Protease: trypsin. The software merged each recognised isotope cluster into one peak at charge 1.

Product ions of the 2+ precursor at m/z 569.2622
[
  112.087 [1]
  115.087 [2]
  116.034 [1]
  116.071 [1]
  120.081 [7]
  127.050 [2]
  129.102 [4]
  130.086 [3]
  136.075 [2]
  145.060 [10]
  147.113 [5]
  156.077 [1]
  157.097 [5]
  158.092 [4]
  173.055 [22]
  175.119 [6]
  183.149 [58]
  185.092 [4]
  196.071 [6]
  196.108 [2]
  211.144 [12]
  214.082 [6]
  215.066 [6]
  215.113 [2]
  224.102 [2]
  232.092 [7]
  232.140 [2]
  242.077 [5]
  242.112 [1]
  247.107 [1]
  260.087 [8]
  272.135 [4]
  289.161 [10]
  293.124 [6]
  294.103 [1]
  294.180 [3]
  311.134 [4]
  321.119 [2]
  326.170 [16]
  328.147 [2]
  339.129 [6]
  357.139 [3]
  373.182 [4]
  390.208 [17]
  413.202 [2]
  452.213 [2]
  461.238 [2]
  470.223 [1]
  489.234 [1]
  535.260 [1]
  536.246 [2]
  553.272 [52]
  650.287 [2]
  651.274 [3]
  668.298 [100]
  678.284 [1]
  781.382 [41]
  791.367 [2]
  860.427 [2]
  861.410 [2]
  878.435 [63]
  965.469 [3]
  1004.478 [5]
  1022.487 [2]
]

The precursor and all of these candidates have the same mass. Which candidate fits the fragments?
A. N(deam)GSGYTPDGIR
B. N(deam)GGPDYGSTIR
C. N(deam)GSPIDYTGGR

Answer: C

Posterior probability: 0.99
Identified fragments: 112.09 (R-17 immonium), 136.08 (Y immonium), 145.06 (a2), 157.10 (int. SP-28), 158.09 (y1-17), 173.06 (b2), 175.12 (y1), 183.15 (int. PI-28), 185.09 (int. SP), 211.14 (int. PI), 215.11 (y2-17), 224.10 (int. GSP-18), 232.09 (a3), 232.14 (y2), 242.08 (b3-18), 242.11 (int. GSP), 260.09 (b3), 272.14 (y3-17), 289.16 (y3), 326.17 (int. PID), 339.13 (b4-18), 357.14 (b4), 373.18 (y4-17), 390.21 (y4), 413.20 (int. SPID), 452.21 (b5-18), 470.22 (b5), 489.23 (int. PIDY), 535.26 (y5-18), 536.25 (y5-17), 553.27 (y5), 650.29 (y6-18), 651.27 (y6-17), 668.30 (y6), 781.38 (y7), 860.43 (y8-18), 861.41 (y8-17), 878.44 (y8), 965.47 (y9), 1004.48 (y10-18), 1022.49 (y10)